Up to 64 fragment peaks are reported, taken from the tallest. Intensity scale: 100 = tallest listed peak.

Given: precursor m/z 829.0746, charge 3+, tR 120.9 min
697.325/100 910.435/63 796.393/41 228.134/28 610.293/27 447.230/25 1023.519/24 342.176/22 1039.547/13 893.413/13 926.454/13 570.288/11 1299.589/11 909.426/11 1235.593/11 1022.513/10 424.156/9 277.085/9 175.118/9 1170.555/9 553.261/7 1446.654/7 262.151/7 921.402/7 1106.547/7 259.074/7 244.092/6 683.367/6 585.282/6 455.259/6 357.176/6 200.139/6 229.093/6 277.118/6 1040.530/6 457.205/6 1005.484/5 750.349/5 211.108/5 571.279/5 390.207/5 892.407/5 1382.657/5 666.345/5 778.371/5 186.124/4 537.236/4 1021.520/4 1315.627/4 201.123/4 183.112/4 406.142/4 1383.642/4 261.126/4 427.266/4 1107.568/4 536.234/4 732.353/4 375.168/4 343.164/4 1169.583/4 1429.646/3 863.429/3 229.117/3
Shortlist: {"INNLDLDQLFEM(ox)LNVSYGQSR": 0.99}
Calculated mass: 2484.1955 Da
Mass error: +2.6 ppm
Share of listed intensity explained: 85%
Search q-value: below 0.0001
Source protein: 3-hydroxyisobutyrate dehydrogenase (BATR1942_02815, A0ABM5LUM6)
Species: Bacillus atrophaeus
Precursor neutral mass: 2484.202 Da
Residues whose order the peaks leave open: I1-N2, D7-Q8
Fragment annotation: y1 (175.118), a2 (200.139), int. LD-CO (201.123), b2-NH3 (211.108), b2 (228.134), int. NN (229.093), int. LD (229.117), int. DQ (244.092), int. EM(ox)-H2O (259.074), int. M(ox)L (261.126), y2 (262.151), int. EM(ox) (277.085), int. FE (277.118), b3 (342.176), int. LDQ (357.176), int. M(ox)LN (375.168), y3 (390.207), a4 (427.266), y4 (447.230), b4 (455.259), int. NNLD (457.205), int. LFEM(ox) (537.236), b5-NH3 (553.261), b5 (570.288), y5 (610.293), b6-NH3 (666.345), b6 (683.367), y6 (697.325), y7 (796.393), y8-NH3 (893.413), b8-NH3 (909.426), y8 (910.435), b8 (926.454), b9-H2O (1021.520), b9-NH3 (1022.513), y9 (1023.519), b9 (1039.547), b10-NH3 (1169.583), y10 (1170.555), y11-CH4SO (1235.593), y11 (1299.589), y12-CH4SO (1382.657), y12-NH3 (1429.646), y12 (1446.654)

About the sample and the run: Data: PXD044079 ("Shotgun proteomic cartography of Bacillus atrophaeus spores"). organism=Bacillus atrophaeus ATCC 9372. Sample conditions: strain: ATCC 9372; material: spores; extract: SDS-PAGE single band, trypsin digest. Protein digestion was performed with trypsin. These spectra were measured on Q Exactive HF.